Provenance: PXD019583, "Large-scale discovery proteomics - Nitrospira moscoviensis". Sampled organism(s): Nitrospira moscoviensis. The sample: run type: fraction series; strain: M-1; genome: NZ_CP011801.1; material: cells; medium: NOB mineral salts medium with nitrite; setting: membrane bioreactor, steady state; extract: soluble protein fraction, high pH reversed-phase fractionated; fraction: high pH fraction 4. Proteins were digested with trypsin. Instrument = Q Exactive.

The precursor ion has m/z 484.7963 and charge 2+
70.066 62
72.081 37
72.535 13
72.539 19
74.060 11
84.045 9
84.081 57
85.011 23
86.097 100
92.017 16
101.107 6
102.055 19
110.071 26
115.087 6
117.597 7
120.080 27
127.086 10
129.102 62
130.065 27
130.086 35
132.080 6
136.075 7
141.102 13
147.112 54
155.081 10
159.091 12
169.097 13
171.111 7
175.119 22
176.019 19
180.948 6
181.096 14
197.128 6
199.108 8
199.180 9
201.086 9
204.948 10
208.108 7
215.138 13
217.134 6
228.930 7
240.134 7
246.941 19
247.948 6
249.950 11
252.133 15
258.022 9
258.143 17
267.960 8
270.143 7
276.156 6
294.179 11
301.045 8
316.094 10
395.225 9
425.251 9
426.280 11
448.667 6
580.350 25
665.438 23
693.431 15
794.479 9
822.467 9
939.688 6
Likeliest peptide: RVGLPGLEK
ID confidence: 95%
Other candidates: none close
Elemental formula: C43H77N13O12; Theoretical neutral mass: 967.5815 Da; Precursor mass error: -3.5 ppm; Species: Nitrospira moscoviensis; Neutral mass: 967.578 Da; Order not shown by the fragments: R1-L4, P5-G6
Peak assignments:
70.066 P immonium
72.081 V immonium
84.045 E-H2O immonium
84.081 K-NH3 immonium
86.097 L/I immonium
101.107 K immonium
102.055 E immonium
129.102 y1-H2O
130.086 y1-NH3
147.112 y1
258.143 y2-H2O
276.156 y2
426.280 b4
580.350 b6
665.438 a7
693.431 b7
794.479 y8-H2O
822.467 b8